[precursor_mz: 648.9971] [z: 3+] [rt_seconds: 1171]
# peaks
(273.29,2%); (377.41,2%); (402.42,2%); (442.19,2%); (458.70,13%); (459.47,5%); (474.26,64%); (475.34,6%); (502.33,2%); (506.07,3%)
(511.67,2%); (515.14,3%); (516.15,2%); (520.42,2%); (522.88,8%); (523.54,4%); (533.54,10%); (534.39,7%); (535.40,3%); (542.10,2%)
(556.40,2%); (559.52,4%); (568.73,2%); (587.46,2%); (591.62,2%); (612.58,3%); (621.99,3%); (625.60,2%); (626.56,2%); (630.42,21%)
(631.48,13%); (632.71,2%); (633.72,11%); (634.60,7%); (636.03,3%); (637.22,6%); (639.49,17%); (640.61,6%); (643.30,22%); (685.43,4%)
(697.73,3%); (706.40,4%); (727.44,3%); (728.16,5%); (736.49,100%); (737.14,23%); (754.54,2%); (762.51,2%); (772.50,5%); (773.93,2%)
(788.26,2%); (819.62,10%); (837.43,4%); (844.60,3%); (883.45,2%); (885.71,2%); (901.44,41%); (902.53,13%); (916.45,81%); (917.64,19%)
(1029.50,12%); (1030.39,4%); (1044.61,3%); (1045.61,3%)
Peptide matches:
  TRTDPNSEKPGEVYVPR (confidence 0.99)
Mods: none | Theoretical neutral mass: 1943.9701 Da | Precursor mass error: -0.3 ppm | Share of listed intensity explained: 69% | Bond coverage: 11 of 16 | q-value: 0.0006 | Stretches of unproven order: T1-R2, T3-D4, P5-N6, Y14-V15, P16-R17
Fragment assignments: 458.70 = y(8)++, 474.26 = b(4), 475.34 = b(4) 13C, 522.88 = y(9)++, 587.46 = y(10)++, 633.72 = y(5), 643.30 = p-H2O+++, 685.43 = b(6), 706.40 = b(13)++, 736.49 = y(13)++, 762.51 = y(6), 772.50 = b(7), 819.62 = y(7), 837.43 = b(15)++, 844.60 = y(15)++, 901.44 = b(8), 902.53 = b(8) 13C, 916.45 = y(8), 917.64 = y(8) 13C, 1029.50 = b(9), 1030.39 = b(9) 13C, 1044.61 = y(9)

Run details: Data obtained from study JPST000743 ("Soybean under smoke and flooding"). Sample conditions: organism: Glycine max. The proteins were cleaved with trypsin. Which instrument? LTQ Orbitrap. Low-resolution MS/MS; allow 0.5 m/z on fragment masses.